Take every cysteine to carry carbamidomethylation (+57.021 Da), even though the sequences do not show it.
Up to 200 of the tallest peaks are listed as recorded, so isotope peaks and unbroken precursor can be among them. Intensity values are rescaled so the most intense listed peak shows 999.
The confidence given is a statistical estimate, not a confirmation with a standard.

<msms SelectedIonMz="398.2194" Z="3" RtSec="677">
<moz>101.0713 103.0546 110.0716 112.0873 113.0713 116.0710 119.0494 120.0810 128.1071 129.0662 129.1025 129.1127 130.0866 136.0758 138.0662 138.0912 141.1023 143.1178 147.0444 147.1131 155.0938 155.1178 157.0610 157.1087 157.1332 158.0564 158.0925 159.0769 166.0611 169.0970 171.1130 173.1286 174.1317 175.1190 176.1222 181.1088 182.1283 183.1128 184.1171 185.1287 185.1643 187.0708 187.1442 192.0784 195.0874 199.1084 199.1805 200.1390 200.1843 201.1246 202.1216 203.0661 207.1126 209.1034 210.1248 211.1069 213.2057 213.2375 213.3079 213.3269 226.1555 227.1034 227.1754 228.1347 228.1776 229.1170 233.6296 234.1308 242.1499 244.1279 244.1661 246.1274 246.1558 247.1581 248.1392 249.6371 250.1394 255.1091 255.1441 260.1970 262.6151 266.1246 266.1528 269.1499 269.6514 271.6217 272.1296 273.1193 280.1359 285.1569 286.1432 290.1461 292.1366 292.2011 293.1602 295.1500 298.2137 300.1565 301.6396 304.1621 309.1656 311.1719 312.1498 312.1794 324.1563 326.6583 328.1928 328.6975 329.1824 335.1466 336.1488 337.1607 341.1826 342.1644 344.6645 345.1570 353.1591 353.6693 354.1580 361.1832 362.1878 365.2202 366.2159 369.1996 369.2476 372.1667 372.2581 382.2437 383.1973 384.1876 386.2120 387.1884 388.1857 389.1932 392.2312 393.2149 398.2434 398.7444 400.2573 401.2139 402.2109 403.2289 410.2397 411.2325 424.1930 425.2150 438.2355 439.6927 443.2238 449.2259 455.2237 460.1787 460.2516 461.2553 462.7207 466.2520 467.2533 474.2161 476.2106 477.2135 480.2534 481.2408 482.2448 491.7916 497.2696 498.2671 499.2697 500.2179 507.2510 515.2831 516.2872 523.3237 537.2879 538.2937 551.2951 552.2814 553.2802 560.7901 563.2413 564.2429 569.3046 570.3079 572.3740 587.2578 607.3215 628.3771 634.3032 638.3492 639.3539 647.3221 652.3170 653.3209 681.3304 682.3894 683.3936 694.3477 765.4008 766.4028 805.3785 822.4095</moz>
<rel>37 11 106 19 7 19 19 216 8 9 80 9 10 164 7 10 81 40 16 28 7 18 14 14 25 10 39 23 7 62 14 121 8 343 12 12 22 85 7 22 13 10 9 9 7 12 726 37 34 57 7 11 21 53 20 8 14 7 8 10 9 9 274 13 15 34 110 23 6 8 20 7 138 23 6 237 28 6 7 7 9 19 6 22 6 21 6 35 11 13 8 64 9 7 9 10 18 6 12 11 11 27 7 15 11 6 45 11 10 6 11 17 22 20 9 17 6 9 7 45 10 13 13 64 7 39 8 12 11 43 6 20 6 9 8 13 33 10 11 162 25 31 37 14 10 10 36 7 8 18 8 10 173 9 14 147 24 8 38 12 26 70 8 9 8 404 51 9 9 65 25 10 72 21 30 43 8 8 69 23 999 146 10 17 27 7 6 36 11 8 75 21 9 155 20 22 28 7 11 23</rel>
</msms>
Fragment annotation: 175.1190 [y1], 466.2520 [y4], 233.6296 [y4 2+], 110.0716 [immonium H], 652.3170 [y6], 537.2879 [y5], 369.1996 [y3], 158.0925 [y1-NH3], 101.0713 [a1], 410.2397 [b4-H2O], 200.1390 [a2], 638.3492 [b6-H2O], 765.4008 [y7], 311.1719 [b3-H2O], 467.2533 [y4 M+1], 234.1308 [y4 2+ M+1], 269.1499 [y5 2+], 538.2937 [y5 M+1], 653.3209 [y6 M+1], 210.1248 [b2-H2O], 112.0873 [immonium R-NH3], 449.2259 [y4-NH3], 312.1794 [y2], 157.1087 [y1-H2O], 228.1347 [b2], 176.1222 [y1 M+1], 639.3539 [b6-H2O M+1], 523.3237 [b5-H2O], 329.1824 [b3], 295.1500 [y2-NH3], 129.1127 [immonium R], 211.1069 [b2-NH3], 766.4028 [y7 M+1], 634.3032 [y6-H2O], 326.6583 [y6 2+], 269.6514 [y5 2+ M+1]
Ranked matches:
1. QVTVIDAPGHR | 99%
Molecular formula: C51H85N17O16
Calculated mass: 1191.6360 Da
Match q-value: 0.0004
Protein match: Elongation factor 1-alpha (TEF1, P02994)
Order not shown by the fragments: Q1-V2

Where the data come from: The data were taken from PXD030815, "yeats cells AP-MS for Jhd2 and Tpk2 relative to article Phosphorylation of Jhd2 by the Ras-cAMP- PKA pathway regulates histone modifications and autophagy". Source species: Saccharomyces cerevisiae. Recorded for this sample: material: affinity-purified protein complexes from cell lysate; medium: YPD rich medium; time: grown to OD600 1.0; extract: anti-FLAG or IgG bead affinity purification, on-bead trypsin digest. Proteolytic enzyme: trypsin. MS/MS on Q Exactive HF, fragmentation by HCD.